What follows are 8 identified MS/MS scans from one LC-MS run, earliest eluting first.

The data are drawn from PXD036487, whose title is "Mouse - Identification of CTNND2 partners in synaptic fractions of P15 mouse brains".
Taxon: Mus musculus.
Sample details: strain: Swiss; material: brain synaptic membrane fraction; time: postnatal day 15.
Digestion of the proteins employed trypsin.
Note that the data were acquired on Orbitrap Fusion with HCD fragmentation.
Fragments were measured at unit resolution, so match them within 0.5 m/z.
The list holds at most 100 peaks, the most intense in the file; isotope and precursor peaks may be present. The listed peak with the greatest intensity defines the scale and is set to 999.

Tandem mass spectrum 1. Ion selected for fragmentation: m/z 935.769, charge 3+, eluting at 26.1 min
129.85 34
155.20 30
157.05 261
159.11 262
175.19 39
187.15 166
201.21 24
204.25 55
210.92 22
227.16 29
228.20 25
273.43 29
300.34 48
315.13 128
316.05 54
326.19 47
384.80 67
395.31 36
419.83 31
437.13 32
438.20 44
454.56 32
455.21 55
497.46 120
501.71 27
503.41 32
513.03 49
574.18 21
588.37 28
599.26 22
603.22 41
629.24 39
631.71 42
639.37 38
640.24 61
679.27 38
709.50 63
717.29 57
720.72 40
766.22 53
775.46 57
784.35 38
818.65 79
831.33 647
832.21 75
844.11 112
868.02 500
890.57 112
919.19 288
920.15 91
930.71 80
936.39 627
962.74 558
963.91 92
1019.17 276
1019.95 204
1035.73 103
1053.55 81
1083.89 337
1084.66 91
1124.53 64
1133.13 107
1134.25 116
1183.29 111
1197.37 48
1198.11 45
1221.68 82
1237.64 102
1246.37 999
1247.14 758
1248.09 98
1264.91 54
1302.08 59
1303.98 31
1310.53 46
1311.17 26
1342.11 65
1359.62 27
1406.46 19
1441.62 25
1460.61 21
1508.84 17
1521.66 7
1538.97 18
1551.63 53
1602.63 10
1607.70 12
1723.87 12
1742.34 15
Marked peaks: 503.41 (y9++), 818.65 (y17++), 919.19 (y20++ +GGS), 962.74 (y21++ +S), 1019.17 (y22++ +L), 1083.89 (y23++ +E), 1133.13 (y24++ +V), 1246.37 (y26++ +PE), 831.33 (y26+++), 187.15 (b2 +SV), 315.13 (b3 +Q), 640.24 (b6 +PEV), 868.02 (y27-H2O+++), 395.31 (b4-NH3), 159.11 (a2), 890.57 (y8 or y19++)
Best hit: SVQPEVELSGGSGSGGDEGADESRGASRK, 0.98
PTMs: none
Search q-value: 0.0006
Observed mass: 2804.285 Da

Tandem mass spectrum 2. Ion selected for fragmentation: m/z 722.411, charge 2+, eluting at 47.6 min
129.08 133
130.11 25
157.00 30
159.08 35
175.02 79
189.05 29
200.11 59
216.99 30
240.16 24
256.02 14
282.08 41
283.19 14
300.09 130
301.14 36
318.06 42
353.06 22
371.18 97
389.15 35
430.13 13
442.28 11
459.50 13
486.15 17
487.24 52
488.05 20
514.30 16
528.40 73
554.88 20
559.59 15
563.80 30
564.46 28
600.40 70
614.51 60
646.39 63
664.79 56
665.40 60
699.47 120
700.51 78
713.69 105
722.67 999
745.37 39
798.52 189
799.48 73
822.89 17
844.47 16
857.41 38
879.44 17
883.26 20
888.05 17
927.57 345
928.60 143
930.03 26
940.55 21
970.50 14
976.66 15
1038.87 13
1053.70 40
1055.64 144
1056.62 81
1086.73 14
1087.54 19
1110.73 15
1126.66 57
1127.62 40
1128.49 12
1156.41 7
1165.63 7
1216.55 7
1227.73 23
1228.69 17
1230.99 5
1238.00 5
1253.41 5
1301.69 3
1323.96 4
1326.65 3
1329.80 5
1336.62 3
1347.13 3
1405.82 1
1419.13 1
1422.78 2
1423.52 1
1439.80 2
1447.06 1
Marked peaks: 175.02 (y1 +R), 487.24 (y4 +QAI), 600.40 (y5 +I), 699.47 (y6 +V), 798.52 (y7 +V), 927.57 (y8 +E), 1055.64 (y9 +K), 528.40 (y9++), 1126.66 (y10 +A), 563.80 (y10++), 1227.73 (y11 +T), 614.51 (y11++), 665.40 (y12++ +T), 216.99 (b2 +DT), 318.06 (b3 +T), 389.15 (b4 +A), 646.39 (b6 +KE), 745.37 (b7 +V), 844.47 (b8 +V), 554.88 (y10-H2O++), 300.09 (b3-H2O), 371.18 (b4-H2O), 940.55 (b9-NH3), 189.05 (a2), 713.69 (p-H2O++), 488.05 (y4 isotope), 799.48 (y7 isotope), 928.60 (y8 isotope), 1056.62 (y9 isotope), 1127.62 (y10 isotope), 1228.69 (y11 isotope)
Best hit: DTTAKEVVIQAIR, 0.99
PTMs: none
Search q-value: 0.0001
Observed mass: 1442.807 Da

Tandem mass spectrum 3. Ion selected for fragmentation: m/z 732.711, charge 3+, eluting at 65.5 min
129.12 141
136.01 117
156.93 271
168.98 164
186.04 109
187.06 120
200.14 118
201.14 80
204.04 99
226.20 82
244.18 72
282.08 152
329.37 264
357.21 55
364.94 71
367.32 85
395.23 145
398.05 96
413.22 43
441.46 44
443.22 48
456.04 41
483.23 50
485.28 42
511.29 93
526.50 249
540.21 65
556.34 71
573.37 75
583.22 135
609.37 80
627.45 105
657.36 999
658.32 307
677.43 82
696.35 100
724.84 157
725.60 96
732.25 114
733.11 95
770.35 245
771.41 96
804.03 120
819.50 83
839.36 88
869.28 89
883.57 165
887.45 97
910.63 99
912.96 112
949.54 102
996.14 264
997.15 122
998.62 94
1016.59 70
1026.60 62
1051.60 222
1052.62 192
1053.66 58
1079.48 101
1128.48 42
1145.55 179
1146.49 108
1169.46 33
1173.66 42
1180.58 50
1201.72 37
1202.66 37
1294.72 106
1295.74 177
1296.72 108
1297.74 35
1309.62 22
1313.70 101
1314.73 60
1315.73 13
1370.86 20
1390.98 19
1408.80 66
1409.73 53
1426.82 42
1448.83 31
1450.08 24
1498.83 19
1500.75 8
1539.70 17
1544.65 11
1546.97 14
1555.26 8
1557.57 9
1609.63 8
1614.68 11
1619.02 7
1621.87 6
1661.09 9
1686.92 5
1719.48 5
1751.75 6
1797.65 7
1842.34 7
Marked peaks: 657.36 (y6), 329.37 (y6++), 883.57 (y8 +LL), 1051.60 (y10 +PA), 526.50 (y10++), 1180.58 (y11 +E), 1309.62 (y12 +E), 998.62 (y18++), 443.22 (b4), 556.34 (b5 +L), 627.45 (b6 +A), 887.45 (b8 +EM), 1145.55 (b10 +EE), 573.37 (b10++), 1313.70 (b12 +PA), 1426.82 (b13 +L), 1539.70 (b14 +L), 129.12 (y1-H2O), 357.21 (y3-NH3), 485.28 (y4-H2O), 609.37 (b6-H2O), 1128.48 (b10-NH3), 770.35 (y7 or b14++), 658.32 (y6 isotope), 1146.49 (b10 isotope), 1314.73 (b12 isotope)
Best hit: EANKLAEMEEPALLPGENIK, 0.99
PTMs: none
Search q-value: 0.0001
Observed mass: 2195.111 Da

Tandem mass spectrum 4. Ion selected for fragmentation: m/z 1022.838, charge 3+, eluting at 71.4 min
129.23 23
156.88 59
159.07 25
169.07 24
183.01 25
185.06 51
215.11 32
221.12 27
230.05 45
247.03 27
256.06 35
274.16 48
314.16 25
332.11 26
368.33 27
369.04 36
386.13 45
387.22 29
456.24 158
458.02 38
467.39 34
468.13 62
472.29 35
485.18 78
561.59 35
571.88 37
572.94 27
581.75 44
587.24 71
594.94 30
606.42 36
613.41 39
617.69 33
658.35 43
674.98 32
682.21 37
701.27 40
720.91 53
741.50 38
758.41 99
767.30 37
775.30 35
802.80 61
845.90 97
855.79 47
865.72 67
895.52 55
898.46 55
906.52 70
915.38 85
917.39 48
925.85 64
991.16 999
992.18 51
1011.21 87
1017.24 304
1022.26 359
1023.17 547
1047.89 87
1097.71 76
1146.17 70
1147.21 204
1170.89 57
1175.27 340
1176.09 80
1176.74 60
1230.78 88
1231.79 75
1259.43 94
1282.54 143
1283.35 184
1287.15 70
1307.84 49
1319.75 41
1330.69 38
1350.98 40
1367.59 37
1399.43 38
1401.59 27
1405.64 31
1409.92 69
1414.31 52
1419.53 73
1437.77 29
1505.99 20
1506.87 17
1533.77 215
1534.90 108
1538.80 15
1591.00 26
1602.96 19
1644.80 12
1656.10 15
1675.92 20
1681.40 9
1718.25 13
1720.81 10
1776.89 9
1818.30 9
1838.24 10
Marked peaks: 456.24 (y4), 587.24 (y5 +M), 658.35 (y6 +A), 915.38 (y9 +AAD), 1259.43 (y12 +QTD), 1675.92 (y16), 1047.89 (y20++), 1175.27 (y23++ +GPT), 1282.54 (y25++ +SQ), 230.05 (b2 +QT), 775.30 (b8), 386.13 (b4-H2O), 485.18 (b5-H2O), 701.27 (b7-NH3), 758.41 (b8-NH3), 845.90 (b17-H2O++), 1533.77 (a16)
Best hit: QTSSVSQGPTAPLHGLFVQTDAADAMPPSR, 0.99
PTMs: none
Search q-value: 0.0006
Observed mass: 3065.492 Da

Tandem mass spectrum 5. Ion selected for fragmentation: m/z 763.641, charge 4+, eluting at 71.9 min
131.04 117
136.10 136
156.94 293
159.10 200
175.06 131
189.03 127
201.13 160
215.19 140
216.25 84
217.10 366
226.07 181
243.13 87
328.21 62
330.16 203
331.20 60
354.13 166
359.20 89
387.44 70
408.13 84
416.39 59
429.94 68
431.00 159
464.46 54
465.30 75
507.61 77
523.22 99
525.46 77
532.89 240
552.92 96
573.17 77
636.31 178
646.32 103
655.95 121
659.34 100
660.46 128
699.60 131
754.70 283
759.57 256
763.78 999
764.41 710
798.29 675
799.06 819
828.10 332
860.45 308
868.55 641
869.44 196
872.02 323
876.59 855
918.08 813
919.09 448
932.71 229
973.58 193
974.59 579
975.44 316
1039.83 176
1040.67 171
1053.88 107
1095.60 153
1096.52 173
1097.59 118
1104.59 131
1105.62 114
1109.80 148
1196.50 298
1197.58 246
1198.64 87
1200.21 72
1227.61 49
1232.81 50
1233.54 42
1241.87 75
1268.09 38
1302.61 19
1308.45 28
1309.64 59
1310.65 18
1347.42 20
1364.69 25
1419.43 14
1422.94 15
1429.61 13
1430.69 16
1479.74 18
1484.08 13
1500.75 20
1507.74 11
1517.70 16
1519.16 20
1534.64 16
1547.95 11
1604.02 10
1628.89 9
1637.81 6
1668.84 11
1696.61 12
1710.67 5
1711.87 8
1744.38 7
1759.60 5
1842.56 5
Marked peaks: 416.39 (y3 +IRK), 860.45 (y7), 431.00 (y7++), 973.58 (y8 +L), 1104.59 (y9 +M), 552.92 (y9++), 1053.88 (y18++), 798.29 (y21+++ +ASQ), 156.94 (b3++ +RVG), 660.46 (b6 +YLA), 525.46 (b10++), 507.61 (b14+++), 868.55 (b16++ +TD), 918.08 (b17++ +V), 974.59 (b18++ +I), 1039.83 (b19++ +M), 1096.52 (b20++ +L), 799.06 (b22+++ +TT), 1309.64 (b24-H2O++), 1196.50 (b11 or y21++), 136.10 (imm(Y)), 1105.62 (y9 isotope)
Best hit: RVGYLAASQCFHEGTDVIMLTTNQIRK, 0.99
PTMs: none
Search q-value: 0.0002
Observed mass: 3050.535 Da

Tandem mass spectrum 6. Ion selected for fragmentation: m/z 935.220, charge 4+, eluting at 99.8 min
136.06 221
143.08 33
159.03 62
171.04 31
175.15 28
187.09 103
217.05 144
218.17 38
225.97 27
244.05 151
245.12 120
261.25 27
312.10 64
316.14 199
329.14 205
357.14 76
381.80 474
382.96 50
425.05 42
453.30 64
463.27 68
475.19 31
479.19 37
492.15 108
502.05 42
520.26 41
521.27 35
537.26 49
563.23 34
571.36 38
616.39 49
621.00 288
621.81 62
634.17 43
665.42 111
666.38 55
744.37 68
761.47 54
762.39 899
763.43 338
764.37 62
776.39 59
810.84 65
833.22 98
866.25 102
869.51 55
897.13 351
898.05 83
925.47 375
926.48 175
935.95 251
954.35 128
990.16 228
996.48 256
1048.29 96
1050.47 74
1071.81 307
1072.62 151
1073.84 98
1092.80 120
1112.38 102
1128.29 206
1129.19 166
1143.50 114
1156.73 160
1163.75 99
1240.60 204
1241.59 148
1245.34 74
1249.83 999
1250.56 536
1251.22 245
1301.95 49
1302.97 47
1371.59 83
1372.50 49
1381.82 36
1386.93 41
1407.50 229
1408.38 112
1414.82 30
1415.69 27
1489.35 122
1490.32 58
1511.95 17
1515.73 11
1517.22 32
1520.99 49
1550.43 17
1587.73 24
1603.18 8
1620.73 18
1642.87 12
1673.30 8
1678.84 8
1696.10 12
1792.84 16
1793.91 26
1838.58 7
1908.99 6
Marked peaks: 537.26 (y5), 665.42 (y7 +GA), 762.39 (y8 +P), 381.80 (y8++), 925.47 (y9 +Y), 996.48 (y10 +A), 1143.50 (y11 +F), 1240.60 (y12 +P), 621.00 (y12++), 1112.38 (y23++), 1245.34 (y25++ +HE), 1301.95 (y26++ +L), 1386.93 (y28++ +GL), 1517.22 (y30++ +PY), 187.09 (b2 +GE), 244.05 (b3 +G), 357.14 (b4 +L), 1515.73 (b14), 1092.80 (b21++), 1128.29 (b22++ +A), 1163.75 (b23++ +A), 1249.83 (b25++ +GD), 1371.59 (b27++ +PF), 1407.50 (b28++ +A), 744.37 (y8-H2O), 225.97 (b3-H2O), 1048.29 (b20-H2O++), 159.03 (a2), 329.14 (a4), 492.15 (a5), 136.06 (imm(Y)), 666.38 (y7 isotope), 763.43 (y8 isotope), 926.48 (y9 isotope), 1241.59 (y12 isotope)
Best hit: GEGLYADPYGLLHEGRLSLAAAAGDPFAYPGAGGLYK, 0.99
PTMs: none
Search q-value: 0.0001
Observed mass: 3736.851 Da

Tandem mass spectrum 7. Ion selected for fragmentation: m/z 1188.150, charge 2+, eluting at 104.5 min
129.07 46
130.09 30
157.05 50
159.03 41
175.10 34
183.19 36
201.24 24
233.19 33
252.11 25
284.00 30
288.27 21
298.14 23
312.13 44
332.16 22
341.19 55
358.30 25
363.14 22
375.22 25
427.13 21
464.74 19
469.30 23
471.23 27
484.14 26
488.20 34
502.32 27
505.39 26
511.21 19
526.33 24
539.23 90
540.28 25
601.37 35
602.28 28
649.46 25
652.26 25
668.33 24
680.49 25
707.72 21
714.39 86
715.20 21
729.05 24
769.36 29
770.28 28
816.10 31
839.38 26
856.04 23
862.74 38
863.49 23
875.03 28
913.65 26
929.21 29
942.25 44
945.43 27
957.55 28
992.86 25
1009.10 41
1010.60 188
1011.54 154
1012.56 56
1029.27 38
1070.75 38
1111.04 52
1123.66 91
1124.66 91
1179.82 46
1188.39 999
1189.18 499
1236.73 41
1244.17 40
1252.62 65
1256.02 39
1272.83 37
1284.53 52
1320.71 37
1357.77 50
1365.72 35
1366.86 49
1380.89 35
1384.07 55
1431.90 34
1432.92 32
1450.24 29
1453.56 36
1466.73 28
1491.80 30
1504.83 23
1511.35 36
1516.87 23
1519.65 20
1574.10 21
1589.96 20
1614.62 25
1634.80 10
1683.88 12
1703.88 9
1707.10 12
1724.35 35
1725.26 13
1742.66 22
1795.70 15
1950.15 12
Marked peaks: 175.10 (y1 +R), 288.27 (y2 +I), 375.22 (y3 +S), 488.20 (y4 +I), 601.37 (y5 +I), 769.36 (y7 +PA), 913.65 (y9 +GS), 1010.60 (y10 +P), 1123.66 (y11 +I), 1236.73 (y12 +I), 862.74 (y16++), 539.23 (b6), 652.26 (b7 +L), 1252.62 (b12), 1365.72 (b13 +I), 1519.65 (b15 +PG), 1703.88 (b17 +SP), 157.05 (y1-H2O), 1366.86 (y13-NH3), 1707.10 (y16-NH3), 511.21 (a6), 1491.80 (a15), 540.28 (b6 isotope), 1011.54 (y10 isotope)
Best hit: (pyro)-QSGPGELPDKFIIPGSPAIISIR, 0.99
PTMs: cyclisation to pyroglutamate on the N-terminus
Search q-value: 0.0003
Observed mass: 2374.285 Da

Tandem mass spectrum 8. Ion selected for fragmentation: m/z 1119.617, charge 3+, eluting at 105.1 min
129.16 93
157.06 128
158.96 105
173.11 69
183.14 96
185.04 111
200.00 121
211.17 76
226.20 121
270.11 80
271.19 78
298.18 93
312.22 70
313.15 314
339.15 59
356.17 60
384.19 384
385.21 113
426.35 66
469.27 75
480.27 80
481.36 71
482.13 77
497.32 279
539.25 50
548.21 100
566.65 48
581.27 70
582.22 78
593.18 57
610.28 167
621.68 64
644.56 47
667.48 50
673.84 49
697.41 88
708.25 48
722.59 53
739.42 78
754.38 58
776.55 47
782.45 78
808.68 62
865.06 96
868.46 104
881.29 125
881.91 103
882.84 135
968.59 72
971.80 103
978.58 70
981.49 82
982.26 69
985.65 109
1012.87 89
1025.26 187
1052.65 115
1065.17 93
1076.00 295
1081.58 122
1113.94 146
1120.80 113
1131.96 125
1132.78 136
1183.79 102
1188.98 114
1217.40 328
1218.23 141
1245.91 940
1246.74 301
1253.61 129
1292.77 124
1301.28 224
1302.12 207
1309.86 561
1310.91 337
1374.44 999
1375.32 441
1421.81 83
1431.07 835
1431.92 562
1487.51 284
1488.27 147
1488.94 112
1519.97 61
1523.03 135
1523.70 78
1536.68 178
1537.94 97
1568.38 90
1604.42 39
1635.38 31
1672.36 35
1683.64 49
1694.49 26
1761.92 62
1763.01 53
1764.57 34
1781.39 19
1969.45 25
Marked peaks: 548.21 (y5), 1081.58 (y10), 1536.68 (y15), 1761.92 (y17 +PK), 881.29 (y17++), 1025.26 (y20++ +SSL), 1131.96 (y22++ +LT), 1188.98 (y23++ +L), 1217.40 (y24++ +G), 1245.91 (y25++ +G), 1309.86 (y26++ +Q), 1374.44 (y27++ +E), 1431.07 (y28++ +L), 1487.51 (y29++ +L), 1523.03 (y30++ +A), 185.04 (b2 +LA), 313.15 (b3 +Q), 384.19 (b4 +A), 497.32 (b5 +L), 610.28 (b6 +L), 739.42 (b7 +E), 480.27 (b5-NH3), 1488.94 (b30-H2O++), 356.17 (a4), 469.27 (a5), 157.06 (a2 or y1-H2O), 981.49 (b10 or y19++), 1076.00 (y21++ or y32-H2O+++), 1421.81 (y28-H2O++ or y14-H2O), 1113.94 (p-H2O+++), 385.21 (b4 isotope), 1763.01 (y17 isotope)
Best hit: LAQALLEQGGLLTSSLPKPSAVTAMAFIQGTSR, 0.95
PTMs: none
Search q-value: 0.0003
Observed mass: 3355.829 Da